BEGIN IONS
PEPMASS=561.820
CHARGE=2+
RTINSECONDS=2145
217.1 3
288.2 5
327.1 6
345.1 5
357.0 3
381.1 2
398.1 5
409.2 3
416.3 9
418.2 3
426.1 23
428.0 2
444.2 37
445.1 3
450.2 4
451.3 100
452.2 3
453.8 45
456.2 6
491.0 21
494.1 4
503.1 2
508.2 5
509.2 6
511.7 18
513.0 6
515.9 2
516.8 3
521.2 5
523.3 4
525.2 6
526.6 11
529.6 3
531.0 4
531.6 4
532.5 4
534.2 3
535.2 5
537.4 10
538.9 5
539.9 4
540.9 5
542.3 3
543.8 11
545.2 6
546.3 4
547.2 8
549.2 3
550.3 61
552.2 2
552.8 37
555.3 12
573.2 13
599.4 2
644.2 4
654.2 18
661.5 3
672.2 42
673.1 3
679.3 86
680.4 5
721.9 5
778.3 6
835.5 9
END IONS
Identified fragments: {"288.2": "b(3)", "327.1": "b(4)-H2O", "345.1": "b(4)", "426.1": "b(5)-H2O", "444.2": "b(5)", "445.1": "b(5) isotope", "451.3": "y(1)", "452.2": "y(1) isotope", "453.8": "y(6)++", "545.2": "a(6)", "550.3": "y(2)", "552.8": "prec-H2O++", "555.3": "b(6)-H2O", "573.2": "b(6)", "644.2": "a(7)", "654.2": "b(7)-H2O", "661.5": "y(3)-H2O", "672.2": "b(7)", "673.1": "b(7) isotope", "679.3": "y(3)", "680.4": "y(3) isotope", "835.5": "y(5)"}
Best hit: SEAGVEVK(tmtpro)
Estimated confidence: near certain, 99%
Chemical formula: C42[13C]7H84N10[15N]2O17; Monoisotopic mass: 1121.6253 Da; Backbone bonds with an ion: 6 of 7; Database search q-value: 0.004; From protein: Titin (TTN, Q8WZ42); Neutral mass: 1121.625 Da; Residues the ladder does not order: S1-E2

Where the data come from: Derived from Homo sapiens. Proteins were subjected to digestion with trypsin. Instrument: Orbitrap Fusion Lumos (fragmentation by CID). Fragments were measured at unit resolution, so match them within 0.5 m/z.